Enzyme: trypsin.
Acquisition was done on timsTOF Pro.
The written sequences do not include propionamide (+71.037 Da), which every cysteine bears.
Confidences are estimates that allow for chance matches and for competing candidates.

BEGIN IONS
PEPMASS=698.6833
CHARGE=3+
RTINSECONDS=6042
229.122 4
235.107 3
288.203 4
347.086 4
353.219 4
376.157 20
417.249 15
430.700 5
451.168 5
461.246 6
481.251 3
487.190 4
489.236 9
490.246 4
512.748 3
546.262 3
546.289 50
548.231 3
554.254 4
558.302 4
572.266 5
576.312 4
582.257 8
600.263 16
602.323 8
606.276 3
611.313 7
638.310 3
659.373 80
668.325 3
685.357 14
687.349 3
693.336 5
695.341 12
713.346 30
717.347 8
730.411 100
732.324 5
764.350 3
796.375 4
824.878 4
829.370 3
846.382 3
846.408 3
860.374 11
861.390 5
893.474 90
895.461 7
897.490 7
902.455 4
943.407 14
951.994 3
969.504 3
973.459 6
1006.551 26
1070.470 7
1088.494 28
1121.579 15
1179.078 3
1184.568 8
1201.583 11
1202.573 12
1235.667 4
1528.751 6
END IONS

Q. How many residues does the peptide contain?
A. Length: 19 residues.

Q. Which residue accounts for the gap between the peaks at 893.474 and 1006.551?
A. The residue mass of leucine or isoleucine (L/I) is 113.084, which matches the gap of 113.077.

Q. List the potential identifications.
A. GAGGEDLIM[+15.9949]LDIYAIEELR
Estimated confidence: firm, 99%

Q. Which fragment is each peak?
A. 235.11 -> YA internal, 288.20 -> y2, 376.16 -> M[+15.9949]LD internal, 417.25 -> y3, 489.24 -> DLIM[+15.9949] internal, 546.29 -> y4, 572.27 -> a7, 582.26 -> b7-18, 600.26 -> b7, 659.37 -> y5, 685.36 -> a8, 695.34 -> b8-18, 713.35 -> b8, 730.41 -> y6, 893.47 -> y7, 973.46 -> b10, 1006.55 -> y8, 1088.49 -> b11, 1121.58 -> y9, 1201.58 -> b12